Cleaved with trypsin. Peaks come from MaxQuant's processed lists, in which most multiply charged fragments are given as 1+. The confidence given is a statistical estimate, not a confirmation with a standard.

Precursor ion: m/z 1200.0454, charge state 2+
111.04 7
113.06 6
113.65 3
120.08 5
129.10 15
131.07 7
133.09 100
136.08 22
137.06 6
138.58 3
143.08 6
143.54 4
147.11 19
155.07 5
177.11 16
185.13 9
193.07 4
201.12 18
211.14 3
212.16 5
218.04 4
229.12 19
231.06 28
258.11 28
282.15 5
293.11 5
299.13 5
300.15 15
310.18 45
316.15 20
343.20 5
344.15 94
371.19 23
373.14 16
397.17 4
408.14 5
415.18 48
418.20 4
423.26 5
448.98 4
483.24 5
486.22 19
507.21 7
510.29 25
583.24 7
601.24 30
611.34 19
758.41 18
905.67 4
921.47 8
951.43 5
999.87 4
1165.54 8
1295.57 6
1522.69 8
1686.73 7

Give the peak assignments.
147.11 [y1 +K], 310.18 [y2 +Y], 423.26 [y3 +I], 510.29 [y4 +S], 611.34 [y5 +T], 758.41 [y6 +F], 921.47 [y7 +Y], 1165.54 [y9 +DE], 1522.69 [y12 +DLE], 231.06 [b2 +DD], 344.15 [b3 +I], 415.18 [b4 +A], 486.22 [b5 +A], 601.24 [b6 +D], 129.10 [y1-H2O], 397.17 [b4-H2O], 583.24 [b6-H2O], 316.15 [a3], 143.08 [internal AA], 185.13 [internal IA], 201.12 [internal SI], 229.12 [internal DI], 258.11 [internal AAD], 293.11 [internal EY], 300.15 [internal DIA], 371.19 [internal DIAA], 408.14 [internal DEY], 120.08 [immonium F], 136.08 [immonium Y]

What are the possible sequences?
DDIAADLYDLEDEYFTSIYK - high